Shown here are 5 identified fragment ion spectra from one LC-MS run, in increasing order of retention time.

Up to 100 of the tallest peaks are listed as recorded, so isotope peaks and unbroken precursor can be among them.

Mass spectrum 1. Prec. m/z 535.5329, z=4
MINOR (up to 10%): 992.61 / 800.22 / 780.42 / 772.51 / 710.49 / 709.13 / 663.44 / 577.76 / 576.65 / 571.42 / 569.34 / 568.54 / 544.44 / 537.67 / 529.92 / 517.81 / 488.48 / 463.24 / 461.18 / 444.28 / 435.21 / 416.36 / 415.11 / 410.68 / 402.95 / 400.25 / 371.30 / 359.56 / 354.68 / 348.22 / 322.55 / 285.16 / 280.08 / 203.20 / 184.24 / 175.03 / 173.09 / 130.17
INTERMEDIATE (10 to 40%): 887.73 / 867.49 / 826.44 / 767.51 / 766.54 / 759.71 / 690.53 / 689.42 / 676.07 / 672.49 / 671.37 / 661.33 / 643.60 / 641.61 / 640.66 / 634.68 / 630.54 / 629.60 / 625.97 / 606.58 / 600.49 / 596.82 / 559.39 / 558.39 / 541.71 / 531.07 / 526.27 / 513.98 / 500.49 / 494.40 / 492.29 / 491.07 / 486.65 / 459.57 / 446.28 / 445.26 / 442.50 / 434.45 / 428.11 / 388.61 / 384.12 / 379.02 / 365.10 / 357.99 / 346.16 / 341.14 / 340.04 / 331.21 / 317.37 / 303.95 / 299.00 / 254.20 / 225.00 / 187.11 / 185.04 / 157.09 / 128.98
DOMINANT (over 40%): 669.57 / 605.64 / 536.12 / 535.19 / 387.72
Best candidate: IGRDC[Carbamidomethyl]SIGAGATLTHALVGNR, 99%
PTMs: carbamidomethylation on C5 | Matched intensity: 27% | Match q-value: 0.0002 | From protein: UDP-3-O-acylglucosamine N-acyltransferase (lpxD, A9W4H0) | Protein positions: 167-187 | Taxon: Methylorubrum extorquens | Order not fixed by the main ion series: G2-S6, G8-A9, T12-L13, G19-N20
Annotation:
175.03 → y1
346.16 → y3
445.26 → y4
494.40 → b10^2
529.92 → b11^2
541.71 → y10^2
558.39 → y5
605.64 → y12^2
629.60 → y6
669.57 → y14^2
671.37 → b6-H2O
672.49 → b6-H2O 13C
676.07 → y20^3
689.42 → b6
690.53 → b6 13C
766.54 → y7
767.51 → y7 13C
867.49 → y8

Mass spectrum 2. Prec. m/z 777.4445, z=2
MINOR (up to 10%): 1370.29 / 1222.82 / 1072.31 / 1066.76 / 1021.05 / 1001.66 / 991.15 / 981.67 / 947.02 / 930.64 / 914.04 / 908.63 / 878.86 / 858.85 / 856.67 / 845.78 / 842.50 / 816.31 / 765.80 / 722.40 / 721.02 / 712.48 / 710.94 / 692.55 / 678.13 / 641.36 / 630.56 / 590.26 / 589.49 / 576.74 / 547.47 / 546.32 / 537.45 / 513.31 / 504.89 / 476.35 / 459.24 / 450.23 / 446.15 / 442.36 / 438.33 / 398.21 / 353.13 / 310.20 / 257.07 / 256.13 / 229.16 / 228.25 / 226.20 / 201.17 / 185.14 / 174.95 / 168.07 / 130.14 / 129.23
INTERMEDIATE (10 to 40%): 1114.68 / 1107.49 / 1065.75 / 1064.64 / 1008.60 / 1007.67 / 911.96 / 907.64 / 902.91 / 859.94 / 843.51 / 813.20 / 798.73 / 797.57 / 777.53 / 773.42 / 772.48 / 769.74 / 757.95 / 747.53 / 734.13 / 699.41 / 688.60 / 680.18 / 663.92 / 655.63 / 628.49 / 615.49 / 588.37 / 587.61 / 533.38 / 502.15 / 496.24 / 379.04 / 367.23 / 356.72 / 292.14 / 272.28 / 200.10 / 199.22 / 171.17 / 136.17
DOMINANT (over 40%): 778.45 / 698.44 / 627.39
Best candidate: VVYQGPLVAPVAQGR, 99%
PTMs: none | Matched intensity: 22% | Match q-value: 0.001 | Order not fixed by the main ion series: Y3-Q4, P6-L7, P10-R15
Annotation:
136.17 → immonium Y
171.17 → a2
199.22 → b2
513.31 → y5-NH3
627.39 → y6
628.49 → y6 13C
698.44 → y7
699.41 → y7 13C
797.57 → y8
856.67 → b8
1007.67 → y10
1064.64 → y11

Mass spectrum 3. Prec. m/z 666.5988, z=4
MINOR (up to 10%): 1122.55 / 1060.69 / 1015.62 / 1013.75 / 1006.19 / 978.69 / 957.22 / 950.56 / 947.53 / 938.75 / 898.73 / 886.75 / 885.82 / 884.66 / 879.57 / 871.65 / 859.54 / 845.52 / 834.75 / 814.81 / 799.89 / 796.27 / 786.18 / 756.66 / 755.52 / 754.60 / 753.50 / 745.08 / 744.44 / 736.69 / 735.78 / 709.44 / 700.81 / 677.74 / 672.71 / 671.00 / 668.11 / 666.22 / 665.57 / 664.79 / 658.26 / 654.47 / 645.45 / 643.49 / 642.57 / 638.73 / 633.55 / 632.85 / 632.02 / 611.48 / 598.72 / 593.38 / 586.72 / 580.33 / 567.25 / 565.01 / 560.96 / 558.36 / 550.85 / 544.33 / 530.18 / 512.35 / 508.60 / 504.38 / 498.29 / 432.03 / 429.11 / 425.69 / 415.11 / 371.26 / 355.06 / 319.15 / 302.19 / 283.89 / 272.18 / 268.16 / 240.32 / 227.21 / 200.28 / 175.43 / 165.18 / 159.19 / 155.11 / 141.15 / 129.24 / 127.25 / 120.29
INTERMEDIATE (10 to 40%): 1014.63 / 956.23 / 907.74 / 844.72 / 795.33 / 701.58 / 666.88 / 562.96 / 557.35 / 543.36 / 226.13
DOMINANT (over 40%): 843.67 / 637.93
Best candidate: WLDAAPVPGAPTSGFATTAVSRPTHR, 98%
PTMs: none | Matched intensity: 40% | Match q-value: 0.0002 | From protein: DUF2628 domain-containing protein (KEC54_14415, A0AAX3WC70) | Protein positions: 125-150 | Taxon: Methylorubrum extorquens | Order not fixed by the main ion series: W1-A5, P8-A10, T12-S13, G14-H25
Annotation:
120.29 → immonium F
175.43 → y1
557.35 → b5
558.36 → b5 13C
562.96 → y16^3
637.93 → y19^3
654.47 → b6
700.81 → y13^2
795.33 → y15^2
843.67 → y16^2
907.74 → b9 or y18^2
956.23 → y19^2 or b20^2
978.69 → b10

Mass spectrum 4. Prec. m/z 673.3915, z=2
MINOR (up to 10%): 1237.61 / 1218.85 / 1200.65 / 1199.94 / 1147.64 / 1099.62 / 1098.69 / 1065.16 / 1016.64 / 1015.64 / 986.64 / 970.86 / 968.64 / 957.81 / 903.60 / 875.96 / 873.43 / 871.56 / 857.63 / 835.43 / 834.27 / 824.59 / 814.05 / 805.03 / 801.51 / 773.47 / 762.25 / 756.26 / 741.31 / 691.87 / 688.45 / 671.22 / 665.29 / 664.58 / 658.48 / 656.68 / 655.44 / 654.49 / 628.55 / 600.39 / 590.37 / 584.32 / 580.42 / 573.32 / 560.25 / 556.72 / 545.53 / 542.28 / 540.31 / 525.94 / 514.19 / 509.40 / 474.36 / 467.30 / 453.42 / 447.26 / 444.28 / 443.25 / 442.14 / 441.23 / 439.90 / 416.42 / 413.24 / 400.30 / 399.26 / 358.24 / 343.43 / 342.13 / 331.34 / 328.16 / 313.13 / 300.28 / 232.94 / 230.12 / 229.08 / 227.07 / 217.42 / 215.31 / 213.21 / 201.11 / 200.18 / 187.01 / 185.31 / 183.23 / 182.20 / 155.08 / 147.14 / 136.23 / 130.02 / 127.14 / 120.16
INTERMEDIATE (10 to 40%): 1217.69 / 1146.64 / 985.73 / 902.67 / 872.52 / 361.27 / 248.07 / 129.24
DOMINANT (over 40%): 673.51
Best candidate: KAMLEDIAILTK, 99%
PTMs: none | Matched intensity: 48% | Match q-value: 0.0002 | Order not fixed by the main ion series: none
Annotation:
129.24 → y1-H2O
147.14 → y1
182.20 → b2-H2O
200.18 → b2
230.12 → y2-H2O
248.07 → y2
313.13 → b3-H2O
331.34 → b3
361.27 → y3
444.28 → b4
474.36 → y4
545.53 → y5
573.32 → b5
658.48 → y6
664.58 → prec-H2O^2
688.45 → b6
773.47 → y7
801.51 → b7
872.52 → b8
873.43 → b8 13C
902.67 → y8
903.60 → y8 13C
968.64 → b9-NH3
985.73 → b9
986.64 → b9 13C
1015.64 → y9
1016.64 → y9 13C
1098.69 → b10
1099.62 → b10 13C
1146.64 → y10
1147.64 → y10 13C
1200.65 → y11-NH3
1217.69 → y11
1218.85 → y11 13C

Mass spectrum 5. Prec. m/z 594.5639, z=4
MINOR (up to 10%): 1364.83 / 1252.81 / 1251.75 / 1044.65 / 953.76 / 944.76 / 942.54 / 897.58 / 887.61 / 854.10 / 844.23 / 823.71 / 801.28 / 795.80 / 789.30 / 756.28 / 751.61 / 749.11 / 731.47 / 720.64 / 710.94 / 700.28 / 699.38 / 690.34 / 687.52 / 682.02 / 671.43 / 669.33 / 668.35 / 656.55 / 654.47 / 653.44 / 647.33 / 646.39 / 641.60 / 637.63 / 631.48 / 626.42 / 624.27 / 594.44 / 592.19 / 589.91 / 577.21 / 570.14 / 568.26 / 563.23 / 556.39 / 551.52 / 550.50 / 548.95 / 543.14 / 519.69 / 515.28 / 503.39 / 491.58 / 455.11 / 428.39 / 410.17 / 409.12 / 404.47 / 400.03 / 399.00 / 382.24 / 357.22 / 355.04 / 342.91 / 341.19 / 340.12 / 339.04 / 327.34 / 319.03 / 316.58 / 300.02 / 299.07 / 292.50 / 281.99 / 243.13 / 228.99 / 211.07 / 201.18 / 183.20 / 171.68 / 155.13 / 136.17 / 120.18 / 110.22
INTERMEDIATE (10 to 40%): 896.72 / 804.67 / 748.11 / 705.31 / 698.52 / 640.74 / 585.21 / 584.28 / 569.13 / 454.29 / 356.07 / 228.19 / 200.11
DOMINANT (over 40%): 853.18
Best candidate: NIAGNNSPLVDLERELADLHGK, 99%
PTMs: none | Matched intensity: 48% | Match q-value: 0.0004 | Order not fixed by the main ion series: N1-I2, L12-D18, L19-K22
Annotation:
110.22 → immonium H
200.11 → a2
228.19 → b2
299.07 → b3
356.07 → b4
454.29 → y4
455.11 → y4 13C
569.13 → y5 or y15^3
584.28 → b6
640.74 → y11^2
671.43 → b7
698.52 → y12^2
748.11 → y13^2
804.67 → y14^2
853.18 → y15^2
896.72 → y16^2

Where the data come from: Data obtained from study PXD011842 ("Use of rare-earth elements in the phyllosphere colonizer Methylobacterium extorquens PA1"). Sample from Methylorubrum extorquens PA1. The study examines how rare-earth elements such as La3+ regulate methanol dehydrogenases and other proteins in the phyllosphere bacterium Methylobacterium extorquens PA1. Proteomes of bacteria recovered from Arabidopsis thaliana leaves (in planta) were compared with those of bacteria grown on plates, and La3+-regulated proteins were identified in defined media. Sample details: strain: PA1; material: bacterial cells. Digestion protease: trypsin. The instrument was Orbitrap Fusion, and the fragmentation method was HCD. Fragment m/z values are accurate only to about 0.5.